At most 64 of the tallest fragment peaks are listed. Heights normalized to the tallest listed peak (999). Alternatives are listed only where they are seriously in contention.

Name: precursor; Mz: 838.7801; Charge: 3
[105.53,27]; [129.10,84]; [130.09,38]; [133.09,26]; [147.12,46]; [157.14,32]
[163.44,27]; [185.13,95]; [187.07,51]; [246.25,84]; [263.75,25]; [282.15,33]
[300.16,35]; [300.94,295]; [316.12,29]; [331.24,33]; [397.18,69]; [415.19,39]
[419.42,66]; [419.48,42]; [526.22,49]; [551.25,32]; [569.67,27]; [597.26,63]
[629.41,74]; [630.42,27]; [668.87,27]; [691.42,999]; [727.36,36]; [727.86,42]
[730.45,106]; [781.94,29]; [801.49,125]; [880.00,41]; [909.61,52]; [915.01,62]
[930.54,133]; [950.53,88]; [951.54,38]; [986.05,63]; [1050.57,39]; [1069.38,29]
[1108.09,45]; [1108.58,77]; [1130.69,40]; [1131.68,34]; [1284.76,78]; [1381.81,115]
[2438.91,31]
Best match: EGLDEAAANELKETLEATGAAVALK
Match confidence: near certain, 99%
Next best: -
Formula: C107H180N28O41
Calculated mass: 2513.2861 Da
Precursor error: +12.9 ppm
Intensity explained: 39%
Bond coverage: 12 of 24
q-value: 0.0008
Species: Leuconostoc gelidum
Neutral mass: 2513.318 Da
Order not shown by the fragments: E1-G2, A8-L15, G19-V22, A23-L24
Identified fragments:
- y1 +K, 147.12
- y3 +AL, 331.24
- y7, 629.41
- y8 +T, 730.45
- y9 +A, 801.49
- y10 +E, 930.54
- y18(2+), 915.01
- y19(2+) +A, 950.53
- y20(2+) +A, 986.05
- y21(2+) +E, 1050.57
- y22(2+) +D, 1108.09
- b2 +EG, 187.07
- b3 +L, 300.16
- b4 +D, 415.19
- y1-H2O, 129.10
- y1-NH3, 130.09
- b3-H2O, 282.15
- b4-H2O, 397.18
- b5-H2O, 526.22
- b6-H2O, 597.26
- b14-H2O(2+), 727.36
- internal-DEA, 316.12
- b14-H2O(2+) M+1, 727.86
- y22(2+) M+1, 1108.58

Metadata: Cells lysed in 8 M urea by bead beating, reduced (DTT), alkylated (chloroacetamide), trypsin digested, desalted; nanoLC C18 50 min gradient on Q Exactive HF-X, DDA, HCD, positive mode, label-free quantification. Peptides were generated by digestion with trypsin. Acquired on Q Exactive HF-X with HCD.